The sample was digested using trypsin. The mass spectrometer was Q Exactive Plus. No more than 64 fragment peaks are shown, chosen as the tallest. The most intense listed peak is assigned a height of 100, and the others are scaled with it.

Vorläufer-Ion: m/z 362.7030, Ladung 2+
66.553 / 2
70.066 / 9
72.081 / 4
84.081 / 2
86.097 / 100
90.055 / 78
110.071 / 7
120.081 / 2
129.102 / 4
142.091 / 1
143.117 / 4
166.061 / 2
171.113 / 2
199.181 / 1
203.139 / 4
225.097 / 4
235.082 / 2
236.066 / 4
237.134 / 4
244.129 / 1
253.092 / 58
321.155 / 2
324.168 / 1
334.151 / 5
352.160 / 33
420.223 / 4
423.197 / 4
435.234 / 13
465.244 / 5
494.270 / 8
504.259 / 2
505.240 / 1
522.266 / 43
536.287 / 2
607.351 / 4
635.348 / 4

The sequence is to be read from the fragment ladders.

The neutral mass calculated from the precursor m/z 362.7030 and charge 2+ is 723.391 Da.

b fragments, read from the N-terminus, starting with one proton (1.007):
b2 253.092: +252.085 = a gap that could be D + H
b3 352.160: +99.068 = V
b4 465.244: +113.084 = L/I
b5 522.266: +57.022 = G
b6 635.348: +113.082 = L/I
MH+ less water exceeds the last b ion by 71.04, corresponding to A

What the steps support is {252.085}VLGLA; they leave the rest open. L is written for L/I.

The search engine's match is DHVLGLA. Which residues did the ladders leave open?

252.085 = DH (calculated 252.086)
The whole peptide comes to 723.392 Da, against 723.391 measured.

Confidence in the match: 95%
What each peak is:
ion	m/z
V immonium	72.081
L/I immonium	86.097
y1	90.055
H immonium	110.071
int. LG-CO	143.117
int. LG	171.113
y2	203.139
a2	225.097
b2-H2O	235.082
int. HV	237.134
b2	253.092
a3	324.168
b3-H2O	334.151
b3	352.160
b4	465.244
a5	494.270
b5-H2O	504.259
b5	522.266
a6	607.351
b6	635.348